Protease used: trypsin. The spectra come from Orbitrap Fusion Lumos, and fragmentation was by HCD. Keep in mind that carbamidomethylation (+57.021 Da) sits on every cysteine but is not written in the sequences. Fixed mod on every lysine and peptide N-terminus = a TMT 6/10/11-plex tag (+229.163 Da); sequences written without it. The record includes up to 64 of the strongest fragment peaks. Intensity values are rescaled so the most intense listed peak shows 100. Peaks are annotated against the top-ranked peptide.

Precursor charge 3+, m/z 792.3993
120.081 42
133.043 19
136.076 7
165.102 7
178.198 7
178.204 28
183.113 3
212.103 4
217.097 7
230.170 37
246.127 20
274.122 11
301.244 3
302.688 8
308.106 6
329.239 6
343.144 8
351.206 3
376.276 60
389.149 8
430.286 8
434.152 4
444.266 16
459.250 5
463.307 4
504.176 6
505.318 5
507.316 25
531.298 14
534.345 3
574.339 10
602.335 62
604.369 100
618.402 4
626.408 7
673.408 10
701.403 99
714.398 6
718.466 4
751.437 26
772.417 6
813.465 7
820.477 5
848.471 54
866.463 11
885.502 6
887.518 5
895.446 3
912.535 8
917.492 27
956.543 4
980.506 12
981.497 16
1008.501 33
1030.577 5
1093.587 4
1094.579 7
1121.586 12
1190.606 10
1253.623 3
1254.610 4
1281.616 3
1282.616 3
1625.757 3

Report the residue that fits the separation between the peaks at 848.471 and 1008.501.
Observed difference: 160.030. Matching residue: cysteine (C) with carbamidomethylation. Residue mass: 160.031.

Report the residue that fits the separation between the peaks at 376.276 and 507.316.
The residue matching the gap of 131.040 is methionine (M), residue mass 131.040.

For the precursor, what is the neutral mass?
Neutral mass: 2374.176 Da; formula: (m/z − 1.00728) × 3.

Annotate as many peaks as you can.
y1 +K = 376.28, y2 +M = 507.32, y3 +P = 604.37, y3++ = 302.69, y4 +F = 751.44, y5 +D = 866.46, y6 +D = 981.50, y7 +L = 1094.58, y8 +C = 1254.61, b1 +V = 329.24, b2 +D = 444.27, b3 +S = 531.30, b4 +A = 602.34, b5 +V = 701.40, b6 +F = 848.47, b7 +C = 1008.50, b8 +L = 1121.59, b9 +C = 1281.62, a1 = 301.24, a4 = 574.34, a5 = 673.41, a6 = 820.48, a7 = 980.51, a8 = 1093.59, a9 = 1253.62, internal CL-CO = 246.13, internal CL = 274.12, internal FC = 308.11, internal CLD = 389.15, internal CLC = 434.15, internal CLDD = 504.18, imm F = 120.08, imm C(cam) = 133.04, whole tag = 230.17, b9 13C = 1282.62

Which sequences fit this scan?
{"VDSAVFCLCLDDFPMK": "99%"}